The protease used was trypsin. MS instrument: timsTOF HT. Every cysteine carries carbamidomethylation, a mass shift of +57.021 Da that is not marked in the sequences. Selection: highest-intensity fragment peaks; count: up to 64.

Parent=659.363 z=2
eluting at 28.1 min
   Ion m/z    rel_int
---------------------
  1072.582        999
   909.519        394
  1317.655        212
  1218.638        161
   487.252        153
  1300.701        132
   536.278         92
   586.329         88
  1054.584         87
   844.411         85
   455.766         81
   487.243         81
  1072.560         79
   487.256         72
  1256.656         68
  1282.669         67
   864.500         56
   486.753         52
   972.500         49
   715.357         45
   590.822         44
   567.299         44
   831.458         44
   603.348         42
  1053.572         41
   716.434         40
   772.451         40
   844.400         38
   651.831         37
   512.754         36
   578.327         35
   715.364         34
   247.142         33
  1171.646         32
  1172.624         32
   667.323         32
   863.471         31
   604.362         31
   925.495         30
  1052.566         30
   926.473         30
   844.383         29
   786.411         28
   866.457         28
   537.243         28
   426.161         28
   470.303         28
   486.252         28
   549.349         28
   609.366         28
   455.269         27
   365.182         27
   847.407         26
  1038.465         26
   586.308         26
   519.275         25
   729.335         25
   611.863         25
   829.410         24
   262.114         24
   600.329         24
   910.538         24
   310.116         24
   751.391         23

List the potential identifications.
VFVKELDPNEK
Estimated probability: 99%

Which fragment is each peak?
247.142 -> b2; 486.252 -> internal KELD; 486.753 -> y8++; 487.252 -> y4; 536.278 -> y9++; 586.308 -> b10++; 586.329 -> b5-NH3; 603.348 -> b5; 715.364 -> y6; 716.434 -> b6; 831.458 -> b7; 844.400 -> y7; 972.500 -> y8; 1053.572 -> y9-H2O; 1218.638 -> y10

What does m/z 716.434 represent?
m/z 716.434 corresponds to b6, i.e. the first 6 residues (VFVKEL), charge 1+.

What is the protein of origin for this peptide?
Lipoprotein (D1632_13195, A0A3M7L8L6), residues 322 to 332.

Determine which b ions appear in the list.
b2, b5, b6, b7 and b10.

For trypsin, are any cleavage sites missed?
1, on the C-terminal side of K4.